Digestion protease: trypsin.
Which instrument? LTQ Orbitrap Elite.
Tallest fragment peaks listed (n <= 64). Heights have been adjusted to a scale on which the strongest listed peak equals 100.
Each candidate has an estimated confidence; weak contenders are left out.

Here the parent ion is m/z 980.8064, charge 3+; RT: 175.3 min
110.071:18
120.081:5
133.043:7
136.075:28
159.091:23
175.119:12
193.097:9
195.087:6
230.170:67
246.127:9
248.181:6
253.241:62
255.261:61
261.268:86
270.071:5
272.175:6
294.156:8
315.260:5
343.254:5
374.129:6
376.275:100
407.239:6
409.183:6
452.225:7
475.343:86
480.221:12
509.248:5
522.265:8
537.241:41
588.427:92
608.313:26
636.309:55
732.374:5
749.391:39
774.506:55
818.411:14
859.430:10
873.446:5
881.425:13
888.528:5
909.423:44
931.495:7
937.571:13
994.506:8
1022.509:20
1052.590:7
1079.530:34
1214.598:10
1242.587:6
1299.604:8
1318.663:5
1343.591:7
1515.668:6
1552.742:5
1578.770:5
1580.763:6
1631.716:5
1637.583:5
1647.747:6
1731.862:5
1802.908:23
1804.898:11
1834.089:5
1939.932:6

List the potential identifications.
NLDHGVLC[Carbamidomethyl]IGYGTDDSGNDYWLVK[TMT6plex]
Chance of being right: 0.99

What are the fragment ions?
376.275  y1
475.343  y2
588.427  y3
774.506  y4
937.571  y5
1052.590  y6
480.221  b4
537.241  b5
636.309  b6
749.391  b7
909.423  b8
1022.509  b9
1079.530  b10
1242.587  b11
1299.604  b12
732.374  b7-17
452.225  a4
509.248  a5
608.313  a6
881.425  a8
994.506  a9
1214.598  a11
195.087  internal HG
294.156  internal HGV
374.129  internal DSGN
407.239  internal HGVL
409.183  internal DHGV
110.071  imm. H
133.043  imm. C(cam)
136.075  imm. Y
159.091  imm. W
230.170  intact tag